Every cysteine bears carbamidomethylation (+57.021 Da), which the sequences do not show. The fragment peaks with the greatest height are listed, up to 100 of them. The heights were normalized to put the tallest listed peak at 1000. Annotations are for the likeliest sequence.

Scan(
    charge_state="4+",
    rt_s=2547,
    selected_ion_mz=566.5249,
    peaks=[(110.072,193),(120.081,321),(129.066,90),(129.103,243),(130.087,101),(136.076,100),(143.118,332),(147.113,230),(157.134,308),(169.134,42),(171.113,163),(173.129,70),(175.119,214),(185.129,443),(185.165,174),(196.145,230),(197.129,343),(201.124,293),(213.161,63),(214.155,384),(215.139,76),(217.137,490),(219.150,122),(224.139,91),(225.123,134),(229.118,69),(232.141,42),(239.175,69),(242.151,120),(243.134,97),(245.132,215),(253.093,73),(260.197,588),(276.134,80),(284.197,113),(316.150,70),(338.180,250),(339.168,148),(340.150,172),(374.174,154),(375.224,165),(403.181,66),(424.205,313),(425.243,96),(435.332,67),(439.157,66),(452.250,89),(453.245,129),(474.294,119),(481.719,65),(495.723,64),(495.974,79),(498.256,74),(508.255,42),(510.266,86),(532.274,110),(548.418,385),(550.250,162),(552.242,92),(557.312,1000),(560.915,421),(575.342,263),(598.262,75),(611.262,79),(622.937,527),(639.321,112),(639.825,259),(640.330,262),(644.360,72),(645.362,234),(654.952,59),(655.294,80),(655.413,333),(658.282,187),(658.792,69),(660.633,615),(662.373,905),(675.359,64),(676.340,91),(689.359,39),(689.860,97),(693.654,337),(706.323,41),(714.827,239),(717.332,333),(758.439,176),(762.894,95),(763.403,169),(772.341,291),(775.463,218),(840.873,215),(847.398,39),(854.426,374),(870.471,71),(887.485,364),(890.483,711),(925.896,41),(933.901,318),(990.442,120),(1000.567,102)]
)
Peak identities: [(175.119, "y1"), (675.359, "y5"), (338.180, "y5²⁺"), (847.398, "y7"), (424.205, "y7²⁺"), (481.719, "y8²⁺"), (550.250, "y9²⁺"), (658.282, "y11²⁺"), (714.827, "y12²⁺"), (772.341, "y13²⁺"), (840.873, "y14²⁺"), (560.915, "y14³⁺"), (933.901, "y16²⁺"), (622.937, "y16³⁺"), (990.442, "y17²⁺"), (660.633, "y17³⁺"), (495.723, "y17⁴⁺"), (693.654, "y18³⁺"), (717.332, "y19³⁺"), (185.129, "b2"), (284.197, "b3"), (157.134, "a2"), (316.150, "internal-DLS"), (439.157, "internal-GEHD"), (110.072, "H immonium"), (495.974, "y17⁴⁺ isotope")]
Peptide call: IAVLGEHDLSEHDGDEQSRR
Probability correct: 99%
Calculated monoisotopic mass: 2262.0625 Da
Mass error: +3.5 ppm
Bonds covered: 13 of 19
Protein's organism: Homo sapiens
Neutral mass: 2262.070 Da
Order taken from the database: G5-E6, S10-E11, G14-D15, E16-R19

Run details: Sample source (organism): Homo sapiens. Ion dissociation was performed by HCD.